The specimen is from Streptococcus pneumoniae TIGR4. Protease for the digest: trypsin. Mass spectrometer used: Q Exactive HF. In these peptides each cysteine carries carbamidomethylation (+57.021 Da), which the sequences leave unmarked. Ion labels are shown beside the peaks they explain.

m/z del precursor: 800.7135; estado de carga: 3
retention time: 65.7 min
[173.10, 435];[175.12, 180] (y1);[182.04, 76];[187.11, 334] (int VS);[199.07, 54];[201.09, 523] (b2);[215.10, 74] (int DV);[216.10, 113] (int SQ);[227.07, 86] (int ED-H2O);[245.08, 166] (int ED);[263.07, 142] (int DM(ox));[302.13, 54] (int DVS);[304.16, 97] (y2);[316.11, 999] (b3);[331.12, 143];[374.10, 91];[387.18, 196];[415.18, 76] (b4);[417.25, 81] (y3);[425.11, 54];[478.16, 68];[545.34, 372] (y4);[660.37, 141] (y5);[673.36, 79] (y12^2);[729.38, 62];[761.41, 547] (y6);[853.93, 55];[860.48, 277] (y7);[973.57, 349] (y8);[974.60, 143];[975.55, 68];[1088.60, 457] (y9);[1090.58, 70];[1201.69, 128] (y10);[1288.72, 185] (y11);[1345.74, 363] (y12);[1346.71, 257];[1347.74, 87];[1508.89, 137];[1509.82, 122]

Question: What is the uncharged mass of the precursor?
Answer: 2399.119 Da, obtained as 3 × (m/z − 1.00728).

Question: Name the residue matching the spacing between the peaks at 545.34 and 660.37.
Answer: The observed gap, 115.03, agrees with the residue mass of aspartate (D), 115.03.

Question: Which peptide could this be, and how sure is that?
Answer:
  AEDVSQDM(ox)YGSIDLVTDKIER (confident, 99%)

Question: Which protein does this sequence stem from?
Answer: Ribosome hibernation promoting factor (yfiA, A0A0H2US65), residues 67 to 87.

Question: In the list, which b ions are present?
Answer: b2, b3 and b4.

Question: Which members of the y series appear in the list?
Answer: y1, y2, y3, y4, y5, y6, y7, y8, y9, y10, y11 and y12.